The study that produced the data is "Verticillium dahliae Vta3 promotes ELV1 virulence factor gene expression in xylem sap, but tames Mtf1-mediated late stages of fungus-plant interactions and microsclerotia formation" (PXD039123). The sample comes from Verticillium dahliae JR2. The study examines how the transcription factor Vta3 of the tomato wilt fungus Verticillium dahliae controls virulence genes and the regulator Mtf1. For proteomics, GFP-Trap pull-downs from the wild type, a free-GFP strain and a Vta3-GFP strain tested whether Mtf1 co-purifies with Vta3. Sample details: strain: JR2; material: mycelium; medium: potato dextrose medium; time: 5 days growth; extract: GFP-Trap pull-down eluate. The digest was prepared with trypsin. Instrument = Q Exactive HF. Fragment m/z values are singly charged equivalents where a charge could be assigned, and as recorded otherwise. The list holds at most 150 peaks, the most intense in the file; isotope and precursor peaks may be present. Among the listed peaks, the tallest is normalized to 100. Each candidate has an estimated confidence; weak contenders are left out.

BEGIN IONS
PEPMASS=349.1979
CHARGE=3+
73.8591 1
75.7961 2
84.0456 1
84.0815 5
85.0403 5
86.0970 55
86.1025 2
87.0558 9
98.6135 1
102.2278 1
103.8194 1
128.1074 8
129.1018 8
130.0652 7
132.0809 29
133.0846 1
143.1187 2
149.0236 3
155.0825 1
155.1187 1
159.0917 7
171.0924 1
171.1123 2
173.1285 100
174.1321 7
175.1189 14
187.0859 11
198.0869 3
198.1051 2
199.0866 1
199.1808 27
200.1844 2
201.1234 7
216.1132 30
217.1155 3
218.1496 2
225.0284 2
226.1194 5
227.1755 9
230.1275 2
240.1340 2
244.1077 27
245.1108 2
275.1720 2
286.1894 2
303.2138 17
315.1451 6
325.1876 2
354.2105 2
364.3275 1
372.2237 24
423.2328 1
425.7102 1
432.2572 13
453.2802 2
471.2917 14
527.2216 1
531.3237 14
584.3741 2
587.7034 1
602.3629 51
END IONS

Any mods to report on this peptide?
Modifications to report: none.

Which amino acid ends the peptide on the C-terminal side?
Arginine, i.e. R.

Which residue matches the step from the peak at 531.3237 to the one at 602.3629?
The interval measures 71.0392 and matches alanine (A), residue mass 71.0371.

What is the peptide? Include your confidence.
- SLGWAVEKR: 99%

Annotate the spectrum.
175.1189 -> y1; 303.2138 -> y2; 432.2572 -> y3; 531.3237 -> y4; 602.3629 -> y5; 423.2328 -> y7^2; 201.1234 -> b2; 286.1894 -> y2-17; 240.1340 -> b3-18; 173.1285 -> a2; 143.1187 -> LG-28 internal; 171.1123 -> LG internal; 216.1132 -> GW-28 internal; 244.1077 -> GW internal; 315.1451 -> GWA internal; 84.0456 -> Imm-E-18; 84.0815 -> Imm-K-17; 86.0970 -> Imm-L/I; 159.0917 -> Imm-W; 174.1321 -> a2+i; 217.1155 -> GW-28 internal+i; 245.1108 -> GW internal+i

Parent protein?
Branched-chain-amino-acid aminotransferase (BJF96_g6365, A0A444RRT8), residues 269 to 277.